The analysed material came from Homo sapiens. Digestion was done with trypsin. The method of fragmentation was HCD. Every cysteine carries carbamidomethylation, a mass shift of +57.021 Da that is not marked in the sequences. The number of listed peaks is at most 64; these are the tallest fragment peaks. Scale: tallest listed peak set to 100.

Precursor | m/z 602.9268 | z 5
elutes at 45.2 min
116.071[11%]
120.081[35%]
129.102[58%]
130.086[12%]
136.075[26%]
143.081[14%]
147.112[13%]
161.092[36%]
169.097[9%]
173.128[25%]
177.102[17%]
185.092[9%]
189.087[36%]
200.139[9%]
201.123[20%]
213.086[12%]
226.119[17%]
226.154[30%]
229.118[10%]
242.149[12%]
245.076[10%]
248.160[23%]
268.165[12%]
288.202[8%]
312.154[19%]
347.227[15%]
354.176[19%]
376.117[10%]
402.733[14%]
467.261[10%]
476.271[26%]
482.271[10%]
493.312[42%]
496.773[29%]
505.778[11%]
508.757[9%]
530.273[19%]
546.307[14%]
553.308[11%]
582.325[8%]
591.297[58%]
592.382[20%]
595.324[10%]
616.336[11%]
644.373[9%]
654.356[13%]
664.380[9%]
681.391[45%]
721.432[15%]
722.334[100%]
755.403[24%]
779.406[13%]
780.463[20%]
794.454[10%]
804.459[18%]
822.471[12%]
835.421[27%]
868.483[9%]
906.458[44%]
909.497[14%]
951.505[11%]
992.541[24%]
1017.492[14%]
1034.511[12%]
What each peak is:
y2-NH3 2+: 116.071
y1-H2O: 129.102
y1-NH3: 130.086
y1: 147.112
a2: 161.092
internal-PA: 169.097
internal-TV-CO: 173.128
internal-SP: 185.092
b2: 189.087
internal-AK: 200.139
internal-TV: 201.123
internal-PQ: 226.119
internal-PK: 226.154
internal-VE: 229.118
internal-QI: 242.149
internal-DE: 245.076
y2: 248.160
internal-PAV: 268.165
y3: 347.227
internal-PQQ: 354.176
internal-MDE: 376.117
internal-PQQI: 467.261
y4: 476.271
internal-KPQQ: 482.271
internal-PKPAV: 493.312
b10-H2O 2+: 496.773
b10 2+: 505.778
y9-H2O 2+: 508.757
b11-H2O 2+: 546.307
b6: 582.325
y5: 591.297
internal-PKPAVV: 592.382
b7: 681.391
y6: 722.334
b8: 780.463
b16 2+: 804.459
y7: 835.421
b17 2+: 868.483
y8: 906.458
b9: 909.497
y17 2+: 951.505
b10-H2O: 992.541
y9-NH3: 1017.492
y9: 1034.511
Ranking:
1) TSPKPAVVETVTTAKPQQIQALMDEVTK, secure
Mods: none | Calculated mass: 3009.6056 Da | Precursor mass error: -2.7 ppm | Protein match: Methionine--tRNA ligase, cytoplasmic (MARS1, P56192) | Taxon: Homo sapiens | Order not shown by the fragments: T1-S2, P3-A6, T12-P16, Q18-I19